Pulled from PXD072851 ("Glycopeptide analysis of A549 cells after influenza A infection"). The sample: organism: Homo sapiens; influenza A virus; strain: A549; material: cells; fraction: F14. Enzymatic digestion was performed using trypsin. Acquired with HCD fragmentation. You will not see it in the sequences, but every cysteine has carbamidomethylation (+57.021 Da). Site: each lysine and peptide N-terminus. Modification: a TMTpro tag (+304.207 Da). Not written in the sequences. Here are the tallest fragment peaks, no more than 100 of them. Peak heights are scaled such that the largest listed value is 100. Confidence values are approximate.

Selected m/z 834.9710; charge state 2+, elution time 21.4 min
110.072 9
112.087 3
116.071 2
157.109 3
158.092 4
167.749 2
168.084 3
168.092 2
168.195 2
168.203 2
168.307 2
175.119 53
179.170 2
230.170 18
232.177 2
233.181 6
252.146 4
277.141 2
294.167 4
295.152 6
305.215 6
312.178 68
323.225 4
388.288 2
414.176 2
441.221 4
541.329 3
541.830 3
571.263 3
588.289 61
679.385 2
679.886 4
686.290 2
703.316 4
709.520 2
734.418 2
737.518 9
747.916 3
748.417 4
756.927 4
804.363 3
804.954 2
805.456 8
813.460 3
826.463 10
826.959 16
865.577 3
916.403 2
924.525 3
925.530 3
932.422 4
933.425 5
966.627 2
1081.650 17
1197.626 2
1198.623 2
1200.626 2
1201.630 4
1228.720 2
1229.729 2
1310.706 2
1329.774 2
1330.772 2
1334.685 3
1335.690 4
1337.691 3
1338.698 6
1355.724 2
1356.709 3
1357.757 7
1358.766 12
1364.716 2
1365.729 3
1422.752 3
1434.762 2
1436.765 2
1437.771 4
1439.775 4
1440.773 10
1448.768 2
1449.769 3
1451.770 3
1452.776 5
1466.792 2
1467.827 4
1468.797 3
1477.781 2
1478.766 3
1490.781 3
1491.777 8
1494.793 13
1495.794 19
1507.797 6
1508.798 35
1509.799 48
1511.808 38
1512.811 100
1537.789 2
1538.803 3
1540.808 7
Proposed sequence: KQTDFEHR, 0.99
Molecular formula: C61[13C]14H119N17[15N]4O21 | Theoretical neutral mass: 1667.9240 Da | Error: +2.0 ppm | Bond coverage: 7 of 7 | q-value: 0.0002 | Protein: ATP-dependent 6-phosphofructokinase, platelet type (PFKP, Q01813) | Location: 737-744 | Precursor neutral mass: 1667.927 Da | Residues whose order the peaks leave open: none
Annotation: [(175.119, "y1+"), (312.178, "y2+"), (441.221, "y3+"), (588.289, "y4+"), (703.316, "y5+"), (804.363, "y6+"), (932.422, "y7+"), (737.518, "b1+"), (865.577, "b2+"), (966.627, "b3+"), (1081.650, "b4+"), (541.329, "b4++"), (1228.720, "b5+"), (1357.757, "b6+"), (679.385, "b6++"), (747.916, "b7++"), (157.109, "y1-H2O+"), (158.092, "y1-NH3+"), (294.167, "y2-H2O+"), (295.152, "y2-NH3+"), (571.263, "y4-NH3+"), (686.290, "y5-NH3+"), (1477.781, "b7-NH3+"), (709.520, "a1+"), (1329.774, "a6+"), (826.463, "prec-NH3++"), (414.176, "internal-FEH"), (110.072, "imm. H"), (112.087, "imm. R-NH3"), (305.215, "tag ion"), (541.830, "b4++ isotope"), (748.417, "b7++ isotope"), (826.959, "prec-NH3++ isotope"), (933.425, "y7+ isotope"), (1330.772, "a6+ isotope"), (1358.766, "b6+ isotope")]